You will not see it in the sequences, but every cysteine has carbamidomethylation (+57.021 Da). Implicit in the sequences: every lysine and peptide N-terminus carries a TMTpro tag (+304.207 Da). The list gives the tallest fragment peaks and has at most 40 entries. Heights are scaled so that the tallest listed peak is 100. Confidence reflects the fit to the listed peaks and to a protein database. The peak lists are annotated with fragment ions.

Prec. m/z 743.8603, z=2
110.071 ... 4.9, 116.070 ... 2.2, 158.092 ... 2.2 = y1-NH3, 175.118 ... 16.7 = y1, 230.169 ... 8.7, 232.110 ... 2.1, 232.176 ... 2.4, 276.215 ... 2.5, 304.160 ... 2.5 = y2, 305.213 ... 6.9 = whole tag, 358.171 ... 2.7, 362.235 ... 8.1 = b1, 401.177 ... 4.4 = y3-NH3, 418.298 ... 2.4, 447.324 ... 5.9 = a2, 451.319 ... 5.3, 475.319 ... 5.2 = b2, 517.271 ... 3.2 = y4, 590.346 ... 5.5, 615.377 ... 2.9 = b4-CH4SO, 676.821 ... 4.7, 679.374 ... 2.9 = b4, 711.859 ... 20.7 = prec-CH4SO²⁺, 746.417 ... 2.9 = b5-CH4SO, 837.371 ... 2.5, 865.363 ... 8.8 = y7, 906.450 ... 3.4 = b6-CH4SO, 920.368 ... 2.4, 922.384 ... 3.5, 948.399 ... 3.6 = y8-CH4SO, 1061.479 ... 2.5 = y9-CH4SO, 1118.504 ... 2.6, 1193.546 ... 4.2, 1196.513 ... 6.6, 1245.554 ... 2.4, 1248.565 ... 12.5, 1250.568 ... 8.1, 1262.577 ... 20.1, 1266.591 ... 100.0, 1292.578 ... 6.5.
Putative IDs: {"GLM(+15.99)GMCVNER": "almost certain"}
Modifications: oxidation on M3
Theoretical neutral mass: 1485.7063 Da
Precursor mass error: -0.2 ppm
Intensity explained: 32%
Cleavages seen: 7 of 9
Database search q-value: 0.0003
Measured neutral mass: 1485.706 Da
Order taken from the database: M5-C6, V7-N8

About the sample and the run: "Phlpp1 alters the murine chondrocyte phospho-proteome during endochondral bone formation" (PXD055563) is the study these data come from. Taxonomy: Mus musculus. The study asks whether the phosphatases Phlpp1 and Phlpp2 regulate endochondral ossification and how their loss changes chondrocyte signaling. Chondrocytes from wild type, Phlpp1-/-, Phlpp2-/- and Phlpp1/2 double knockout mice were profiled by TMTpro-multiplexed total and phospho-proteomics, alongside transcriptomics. Sample conditions: material: chondrocytes; extract: total protein (unenriched); fraction: 02. The protease used was trypsin. Note that the instrument was Orbitrap Fusion Lumos.